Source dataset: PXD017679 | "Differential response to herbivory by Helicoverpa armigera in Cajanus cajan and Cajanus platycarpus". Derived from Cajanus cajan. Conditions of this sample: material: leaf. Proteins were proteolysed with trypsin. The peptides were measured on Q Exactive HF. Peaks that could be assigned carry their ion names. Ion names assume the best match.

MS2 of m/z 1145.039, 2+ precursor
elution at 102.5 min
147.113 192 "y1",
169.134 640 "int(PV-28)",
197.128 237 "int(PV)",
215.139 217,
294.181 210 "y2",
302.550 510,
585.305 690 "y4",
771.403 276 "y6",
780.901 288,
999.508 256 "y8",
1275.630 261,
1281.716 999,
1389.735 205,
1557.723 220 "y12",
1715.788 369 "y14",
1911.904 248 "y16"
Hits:
#1 ETFPVGTEWDQLDSVYQFK [high, 90%]
PTMs: none
Elemental formula: C106H149N23O34
Calculated mass: 2288.0637 Da
Explained intensity: 57%
Protein's organism: Cajanus cajan
Order not fixed by the main ion series: E1-F3, P4-V5, G6-T7, E8-Q11, L12-D13, S14-V15, Y16-Q17